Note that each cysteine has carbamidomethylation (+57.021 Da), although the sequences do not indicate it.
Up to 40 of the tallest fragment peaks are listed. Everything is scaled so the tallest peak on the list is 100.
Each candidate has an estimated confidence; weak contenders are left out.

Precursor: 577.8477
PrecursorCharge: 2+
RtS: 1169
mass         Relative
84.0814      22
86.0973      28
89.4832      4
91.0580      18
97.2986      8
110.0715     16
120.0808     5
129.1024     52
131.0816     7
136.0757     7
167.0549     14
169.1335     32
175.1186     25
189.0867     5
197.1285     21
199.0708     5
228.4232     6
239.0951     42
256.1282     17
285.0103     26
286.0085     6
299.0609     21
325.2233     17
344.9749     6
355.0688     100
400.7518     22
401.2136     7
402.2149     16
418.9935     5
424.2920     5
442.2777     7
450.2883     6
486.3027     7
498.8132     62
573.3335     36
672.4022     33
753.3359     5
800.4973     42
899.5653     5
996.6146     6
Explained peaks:
y1 175.1186
y4 486.3027
y5 573.3335
y6 672.4022
y7 800.4973
y7^2 400.7518
y8 899.5653
y8^2 450.2883
y9 996.6146
y9^2 498.8132
b3 256.1282
a2 131.0816
internal PVK 325.2233
internal PVKV 424.2920
immonium K-NH3 84.0814
immonium L/I 86.0973
Possible sequences:
#1 SAPVKVSPTLR [near certain, 99%]
PTMs: none
Calculated monoisotopic mass: 1153.6819 Da
Precursor neutral mass: 1153.681 Da

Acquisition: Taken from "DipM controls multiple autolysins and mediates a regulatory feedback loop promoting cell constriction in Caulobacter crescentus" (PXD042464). Derived from Caulobacter vibrioides. The study maps protein interaction partners of the cell-division regulator DipM and its autolysin targets in Caulobacter crescentus by crosslinking co-immunoprecipitation and mass spectrometry. These runs belong to the SdpA-FLAG bait experiment, in which the FLAG-tagged lytic transglycosylase SdpA is compared with an untagged SdpA control strain. Sample details: strain: NA1000 derivative; material: cells; extract: anti-FLAG co-immunoprecipitation after formaldehyde crosslinking. Digestion protease: trypsin. MS/MS on Q Exactive Plus, fragmentation by HCD.